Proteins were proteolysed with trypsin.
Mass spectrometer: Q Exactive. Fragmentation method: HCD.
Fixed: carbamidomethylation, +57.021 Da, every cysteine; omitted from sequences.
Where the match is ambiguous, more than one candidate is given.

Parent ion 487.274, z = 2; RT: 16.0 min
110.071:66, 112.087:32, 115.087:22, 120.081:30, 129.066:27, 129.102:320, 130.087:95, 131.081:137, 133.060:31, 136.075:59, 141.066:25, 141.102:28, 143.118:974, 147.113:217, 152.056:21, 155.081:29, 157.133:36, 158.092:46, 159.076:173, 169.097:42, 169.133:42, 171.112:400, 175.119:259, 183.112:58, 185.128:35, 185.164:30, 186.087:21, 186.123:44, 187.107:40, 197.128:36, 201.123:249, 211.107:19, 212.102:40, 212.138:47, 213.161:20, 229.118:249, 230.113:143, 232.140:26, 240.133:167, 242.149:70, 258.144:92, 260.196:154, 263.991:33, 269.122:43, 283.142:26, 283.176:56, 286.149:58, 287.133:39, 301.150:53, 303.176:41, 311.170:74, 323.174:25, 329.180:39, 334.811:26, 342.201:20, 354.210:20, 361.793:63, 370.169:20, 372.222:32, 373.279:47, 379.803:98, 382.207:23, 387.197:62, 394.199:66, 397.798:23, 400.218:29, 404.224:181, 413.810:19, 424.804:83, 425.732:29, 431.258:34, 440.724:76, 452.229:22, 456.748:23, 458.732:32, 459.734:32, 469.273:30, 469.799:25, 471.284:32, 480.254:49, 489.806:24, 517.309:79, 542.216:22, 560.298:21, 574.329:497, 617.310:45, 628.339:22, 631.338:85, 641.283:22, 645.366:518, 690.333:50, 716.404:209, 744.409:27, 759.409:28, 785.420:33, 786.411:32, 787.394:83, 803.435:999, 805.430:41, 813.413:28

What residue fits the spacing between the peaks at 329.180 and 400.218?
Observed 71.038, residue mass 71.037, matched to alanine (A).

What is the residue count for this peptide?
It contains 10 residues.

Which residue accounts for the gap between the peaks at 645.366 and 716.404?
Delta = 71.038; match: alanine (A) (residue mass 71.037).

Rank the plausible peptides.
AVSAAGITQR
Probability correct: 99%

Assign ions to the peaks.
{"y1": 175.12, "y2": 303.18, "y3": 404.22, "y4": 517.31, "y5": 574.33, "y6": 645.37, "y7": 716.40, "y8": 803.44, "b2": 171.11, "b3": 258.14, "b4": 329.18, "b5": 400.22, "y1-NH3": 158.09, "y2-NH3": 286.15, "y3-NH3": 387.20, "y6-NH3": 628.34, "y8-H2O": 785.42, "y8-NH3": 786.41, "b3-H2O": 240.13, "b4-H2O": 311.17, "b5-H2O": 382.21, "a2": 143.12, "a5": 372.22, "int AG": 129.07, "int SA-CO": 131.08, "int SA-H2O": 141.07, "int SA": 159.08, "int VS-H2O": 169.10, "int VS": 187.11, "int TQ-H2O": 212.10, "int TQ": 230.11, "int AGI": 242.15, "int SAAG": 287.13, "Imm-R-NH3": 112.09}